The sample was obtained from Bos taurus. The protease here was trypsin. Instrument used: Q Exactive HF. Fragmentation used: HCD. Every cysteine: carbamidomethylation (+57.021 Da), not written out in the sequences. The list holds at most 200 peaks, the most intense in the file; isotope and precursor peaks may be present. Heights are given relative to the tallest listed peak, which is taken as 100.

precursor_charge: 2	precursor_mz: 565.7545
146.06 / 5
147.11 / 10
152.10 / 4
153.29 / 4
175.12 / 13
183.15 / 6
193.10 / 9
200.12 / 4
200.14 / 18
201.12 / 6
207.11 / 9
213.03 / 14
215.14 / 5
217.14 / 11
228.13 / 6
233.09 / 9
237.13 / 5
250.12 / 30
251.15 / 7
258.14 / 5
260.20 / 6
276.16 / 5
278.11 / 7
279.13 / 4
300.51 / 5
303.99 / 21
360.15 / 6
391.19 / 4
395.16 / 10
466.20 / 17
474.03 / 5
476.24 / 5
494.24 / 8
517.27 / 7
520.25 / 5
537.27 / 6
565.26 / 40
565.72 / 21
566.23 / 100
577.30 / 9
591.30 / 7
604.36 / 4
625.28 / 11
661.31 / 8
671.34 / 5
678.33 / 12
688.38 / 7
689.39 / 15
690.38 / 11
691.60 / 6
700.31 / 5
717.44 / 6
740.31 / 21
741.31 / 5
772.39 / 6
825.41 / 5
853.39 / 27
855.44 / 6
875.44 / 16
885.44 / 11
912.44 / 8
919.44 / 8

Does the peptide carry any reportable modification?
None to report.

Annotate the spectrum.
147.11 (y1), 276.16 (y2), 625.28 (y5), 740.31 (y6), 853.39 (y7), 278.11 (b2), 391.19 (b3), 258.14 (y2-H2O), 250.12 (a2), 741.31 (y6 isotope)

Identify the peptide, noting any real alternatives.
NYLDYGEEK [99%]